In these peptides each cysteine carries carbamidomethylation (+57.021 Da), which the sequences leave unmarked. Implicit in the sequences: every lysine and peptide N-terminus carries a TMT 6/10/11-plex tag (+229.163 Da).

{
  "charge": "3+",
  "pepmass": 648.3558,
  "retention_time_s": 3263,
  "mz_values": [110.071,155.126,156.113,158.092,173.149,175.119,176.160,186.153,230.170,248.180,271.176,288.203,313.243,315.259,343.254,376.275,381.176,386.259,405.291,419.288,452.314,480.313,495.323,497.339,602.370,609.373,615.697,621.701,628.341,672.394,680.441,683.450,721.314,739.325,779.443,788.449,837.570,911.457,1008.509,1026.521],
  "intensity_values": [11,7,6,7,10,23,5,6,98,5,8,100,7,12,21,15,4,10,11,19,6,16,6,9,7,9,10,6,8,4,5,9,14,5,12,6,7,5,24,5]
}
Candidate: LHKPPADS(ph)GVDLR
Certainty: 99%
Modified residues: phosphorylation on S8 | Elemental formula: C77[13C]8H142N21[15N]2O26P | Precursor mass error: +0.6 ppm | Intensity explained: 74% | Backbone bonds with an ion: 6 of 12 | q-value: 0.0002 | Protein: Monocarboxylate transporter 4 (SLC16A3, O15427) | Neutral mass: 1942.046 Da | Residues the ladder does not order: P4-D7, S8-D11
Labelled peaks:
y2	288.203
intact tag	230.170
y10-H3PO4	1008.509
y1	175.119
b1	343.254
b3 2+	419.288
b2	480.313
a1	315.259
b11-H3PO4 2+	779.443
imm H	110.071
precursor-H3PO4 3+	615.697
b7 2+	609.373
y6-H3PO4	628.341
y2-NH3	271.176
b3	837.570
y1-NH3	158.092
a2	452.314
internal-HK	495.323
y9-H3PO4	911.457
internal-PPAD	381.176
b9-H3PO4 2+	672.394

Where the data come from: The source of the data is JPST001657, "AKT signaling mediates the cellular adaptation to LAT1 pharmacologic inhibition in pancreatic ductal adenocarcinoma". In terms of species, the sample is from Homo sapiens. Cell lysates digested, labelled with tandem mass tags, phosphopeptides enriched by immobilized metal affinity chromatography (stepwise elution fractions); LC-MS/MS on a Q Exactive with MS2-based TMT quantitation. Digestion protease: trypsin. The instrument in this experiment was Q Exactive.